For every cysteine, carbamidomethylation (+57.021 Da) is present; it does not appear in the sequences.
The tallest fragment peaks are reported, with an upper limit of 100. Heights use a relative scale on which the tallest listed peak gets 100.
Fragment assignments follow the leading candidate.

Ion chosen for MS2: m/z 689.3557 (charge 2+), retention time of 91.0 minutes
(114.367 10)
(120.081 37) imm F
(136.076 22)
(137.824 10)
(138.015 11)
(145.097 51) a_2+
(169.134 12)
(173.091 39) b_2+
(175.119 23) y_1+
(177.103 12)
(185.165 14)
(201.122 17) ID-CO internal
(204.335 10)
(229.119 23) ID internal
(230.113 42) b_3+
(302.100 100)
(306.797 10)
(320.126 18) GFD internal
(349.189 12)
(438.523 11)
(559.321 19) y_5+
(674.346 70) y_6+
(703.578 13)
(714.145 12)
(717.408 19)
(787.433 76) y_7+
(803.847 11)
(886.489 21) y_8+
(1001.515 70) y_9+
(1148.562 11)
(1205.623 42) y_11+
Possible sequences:
  TAGFDVIDLEAAR: firm
Mods: none
Intensity explained: 65%
Source protein: Lactate dehydrogenase (BSQ49_02390, A0A3Q8CBB8)
Position in protein: 76-88
Species: Liquorilactobacillus hordei
Observed mass: 1376.697 Da

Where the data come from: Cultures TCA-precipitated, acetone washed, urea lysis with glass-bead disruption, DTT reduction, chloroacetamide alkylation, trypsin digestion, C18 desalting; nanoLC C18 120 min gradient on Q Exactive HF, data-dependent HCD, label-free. Recorded for this sample: organism: Liquorilactobacillus hordei; strain: TMW 1.1822; material: whole culture cells; treatment: none (single culture); time: 10 hour; medium: water kefir medium. The protease here was trypsin. The spectra come from Q Exactive HF, and fragmentation was by HCD.